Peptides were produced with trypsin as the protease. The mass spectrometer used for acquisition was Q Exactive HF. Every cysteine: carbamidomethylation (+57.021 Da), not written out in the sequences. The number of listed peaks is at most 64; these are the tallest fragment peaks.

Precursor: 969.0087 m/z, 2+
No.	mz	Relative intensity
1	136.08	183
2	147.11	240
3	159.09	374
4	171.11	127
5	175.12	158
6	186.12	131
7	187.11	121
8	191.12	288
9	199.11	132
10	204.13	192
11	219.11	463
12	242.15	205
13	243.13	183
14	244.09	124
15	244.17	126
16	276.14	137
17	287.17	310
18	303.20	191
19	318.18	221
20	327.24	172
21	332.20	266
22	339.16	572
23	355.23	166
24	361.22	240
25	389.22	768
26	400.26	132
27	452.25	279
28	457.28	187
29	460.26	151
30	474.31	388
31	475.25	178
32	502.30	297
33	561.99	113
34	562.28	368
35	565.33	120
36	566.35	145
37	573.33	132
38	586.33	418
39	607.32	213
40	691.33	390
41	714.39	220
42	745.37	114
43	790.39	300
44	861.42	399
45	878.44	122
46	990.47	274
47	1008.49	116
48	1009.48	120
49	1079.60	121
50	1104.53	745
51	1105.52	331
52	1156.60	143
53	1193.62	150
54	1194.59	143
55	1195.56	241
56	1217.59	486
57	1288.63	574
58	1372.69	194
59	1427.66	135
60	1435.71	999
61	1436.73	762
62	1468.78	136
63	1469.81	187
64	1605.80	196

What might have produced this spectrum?
FALGIFAINEAVESGDVGK [99%]

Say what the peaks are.
147.11 -> y1, 204.13 -> y2, 303.20 -> y3, 475.25 -> y5, 562.28 -> y6, 691.33 -> y7, 790.39 -> y8, 861.42 -> y9, 990.47 -> y10, 1104.53 -> y11, 1217.59 -> y12, 1288.63 -> y13, 1435.71 -> y14, 1605.80 -> y16, 219.11 -> b2, 332.20 -> b3, 389.22 -> b4, 502.30 -> b5, 186.12 -> y2-H2O, 187.11 -> y2-NH3, 191.12 -> a2, 361.22 -> a4, 474.31 -> a5, 171.11 -> internal-LG, 242.15 -> internal-ALG, 244.09 -> internal-NE, 318.18 -> internal-GIF, 355.23 -> internal-ALGI